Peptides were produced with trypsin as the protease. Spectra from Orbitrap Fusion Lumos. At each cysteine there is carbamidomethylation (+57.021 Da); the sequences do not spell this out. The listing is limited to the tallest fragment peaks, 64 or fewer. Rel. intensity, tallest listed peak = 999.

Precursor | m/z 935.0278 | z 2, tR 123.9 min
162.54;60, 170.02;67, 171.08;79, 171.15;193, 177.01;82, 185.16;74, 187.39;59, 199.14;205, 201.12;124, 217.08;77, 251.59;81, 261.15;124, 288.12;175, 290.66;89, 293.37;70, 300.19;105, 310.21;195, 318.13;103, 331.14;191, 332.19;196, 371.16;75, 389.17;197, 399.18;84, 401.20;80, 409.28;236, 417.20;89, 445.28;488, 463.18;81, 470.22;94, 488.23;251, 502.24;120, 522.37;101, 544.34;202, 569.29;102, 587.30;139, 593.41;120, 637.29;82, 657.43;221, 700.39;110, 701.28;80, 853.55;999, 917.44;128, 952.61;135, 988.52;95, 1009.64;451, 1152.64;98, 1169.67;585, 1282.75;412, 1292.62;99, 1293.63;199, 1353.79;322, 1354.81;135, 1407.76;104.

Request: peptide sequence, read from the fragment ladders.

At charge 2+, a precursor m/z of 935.0278 gives a neutral mass of 1868.041 Da.

y ladder, read from the C-terminal end, beginning with water plus a proton (19.018):
y2 261.15: +242.13 = a gap (could be E + L/I, or K + N, in either order)
y3 332.19: +71.04 = A
y4 445.28: +113.09 = L/I
y5 544.34: +99.06 = V
y6 657.43: +113.09 = L/I
y8 853.55: +196.12 = a gap (could be P + V, in either order)
y9 952.61: +99.06 = V
y10 1009.64: +57.03 = G
y11 1169.67: +160.03 = C(+57.02)
y12 1282.75: +113.08 = L/I
y13 1353.79: +71.04 = A
From the end of the y ladder to the whole peptide (MH+): 515.26 = a gap of unknown composition

b series, read from the N-terminus, starting from a proton (1.007):
b2 199.14: +198.13 = possibly V + V
b3 300.19: +101.05 = T
b 587.30: +287.11 = a gap (could be T + W, in either order)
b 700.39: +113.09 = L/I
b 917.44: +217.05 = a gap (could be C(+57.02) + G, in either order)

The complement of y 1353.79 lies 216.08 from b 300.19: a gap (could be D + T, or E + S, in either order)

From these steps alone: <198.13>T<216.08>ALCGV<196.12>LVLA<242.13>. Each L may be isoleucine.

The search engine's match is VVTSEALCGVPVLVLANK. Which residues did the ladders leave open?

Gap 198.13 -> VV (198.137)
Gap 216.08 -> SE (216.075)
Gap 196.12 -> PV (196.121)
Gap 242.13 -> NK (242.138)
Calculated mass 1868.044 Da; observed 1868.041 Da.

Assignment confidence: 99%
Assignments:
y2 +NK	261.15
y3 +A	332.19
y4 +L	445.28
y5 +V	544.34
y6 +L	657.43
y8 +PV	853.55
y9 +V	952.61
y10 +G	1009.64
y11 +C	1169.67
y12 +L	1282.75
y13 +A	1353.79
b2 +VV	199.14
b3 +T	300.19
b6 +SEA	587.30
b7 +L	700.39
b9 +CG	917.44
y11-NH3	1152.64
b6-H2O	569.29
a2	171.15
int VT	201.12
int SEA	288.12
int PVL	310.21
int TSE	318.13
int LCG	331.14
int TSEA	389.17
int SEAL	401.20
int VPVL	409.28
int PVLVLA	593.41